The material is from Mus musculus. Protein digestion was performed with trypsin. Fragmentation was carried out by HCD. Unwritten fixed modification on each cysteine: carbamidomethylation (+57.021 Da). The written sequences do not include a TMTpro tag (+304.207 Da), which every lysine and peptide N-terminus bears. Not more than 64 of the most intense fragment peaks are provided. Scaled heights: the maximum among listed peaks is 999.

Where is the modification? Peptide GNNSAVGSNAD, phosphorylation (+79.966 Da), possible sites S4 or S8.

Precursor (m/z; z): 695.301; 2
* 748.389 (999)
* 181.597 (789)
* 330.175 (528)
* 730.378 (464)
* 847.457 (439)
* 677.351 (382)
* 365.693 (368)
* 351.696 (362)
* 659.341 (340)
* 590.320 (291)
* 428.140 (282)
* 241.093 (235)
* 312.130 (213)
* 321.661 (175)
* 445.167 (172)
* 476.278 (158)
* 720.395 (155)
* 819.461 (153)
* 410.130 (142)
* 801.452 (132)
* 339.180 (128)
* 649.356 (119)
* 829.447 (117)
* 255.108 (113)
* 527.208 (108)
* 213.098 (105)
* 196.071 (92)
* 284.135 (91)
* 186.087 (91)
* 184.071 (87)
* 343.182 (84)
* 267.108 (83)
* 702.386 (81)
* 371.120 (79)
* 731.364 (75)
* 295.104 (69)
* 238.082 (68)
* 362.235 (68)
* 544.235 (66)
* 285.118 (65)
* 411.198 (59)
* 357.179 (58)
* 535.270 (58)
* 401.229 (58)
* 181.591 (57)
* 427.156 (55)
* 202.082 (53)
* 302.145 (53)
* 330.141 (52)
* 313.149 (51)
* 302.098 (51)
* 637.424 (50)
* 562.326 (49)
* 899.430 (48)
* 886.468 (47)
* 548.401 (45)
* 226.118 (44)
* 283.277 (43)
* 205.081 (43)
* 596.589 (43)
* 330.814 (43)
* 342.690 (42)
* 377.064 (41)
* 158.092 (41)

The modification must be on S8, not on S4, to fit b4 at 677.351, b5 at 748.389 and b6 at 847.457. With the modification at S8, the peptide reads GNNSAVGS[Phospho]NAD.

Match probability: 0.99
Ion assignments:
205.081 → y2
362.235 → b1
476.278 → b2
590.320 → b3
677.351 → b4
748.389 → b5
847.457 → b6
302.098 → y3-NH3
445.167 → y5-H3PO4
544.235 → y6-H3PO4
659.341 → b4-H2O
730.378 → b5-H2O
731.364 → b5-NH3
829.447 → b6-H2O
886.468 → b7-H2O
562.326 → a3
649.356 → a4
720.395 → a5
819.461 → a6